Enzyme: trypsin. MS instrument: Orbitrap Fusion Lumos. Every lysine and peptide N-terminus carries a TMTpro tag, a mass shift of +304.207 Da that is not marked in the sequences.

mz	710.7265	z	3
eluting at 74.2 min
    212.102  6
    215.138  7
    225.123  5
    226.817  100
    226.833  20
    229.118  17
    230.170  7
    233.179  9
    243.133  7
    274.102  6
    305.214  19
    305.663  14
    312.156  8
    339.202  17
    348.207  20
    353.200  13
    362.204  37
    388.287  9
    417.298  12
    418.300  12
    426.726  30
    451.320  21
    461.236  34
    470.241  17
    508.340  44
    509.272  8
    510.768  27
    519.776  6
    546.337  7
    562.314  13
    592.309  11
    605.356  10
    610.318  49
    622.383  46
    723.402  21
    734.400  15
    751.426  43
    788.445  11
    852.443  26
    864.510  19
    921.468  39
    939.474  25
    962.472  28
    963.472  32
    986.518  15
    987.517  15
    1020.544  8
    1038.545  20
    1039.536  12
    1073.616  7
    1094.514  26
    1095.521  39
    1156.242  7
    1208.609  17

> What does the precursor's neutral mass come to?
It is 2129.158 Da, since (m/z − 1.00728) × 3 gives that value.

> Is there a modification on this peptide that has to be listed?
Yes. Present: oxidation on M2.

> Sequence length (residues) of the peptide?
Peptide length = 14 residues.

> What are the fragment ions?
{"y1": 451.320, "y2": 508.340, "y3": 622.383, "y4": 751.426, "y5": 864.510, "b2": 509.272, "b3": 610.318, "b4": 723.402, "b5": 852.443, "b6": 939.474, "b7": 1038.545, "y3-17": 605.356, "y4-17": 734.400, "b3-18": 592.309, "b5-64": 788.445, "b6-18": 921.468, "b8-64": 1073.616, "cleaved tag": 305.214}

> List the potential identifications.
1. GM[Oxidation]TLESVVELENGK (confidence 99%)

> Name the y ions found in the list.
y1, y2, y3, y4 and y5.

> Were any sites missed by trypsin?
Zero missed sites.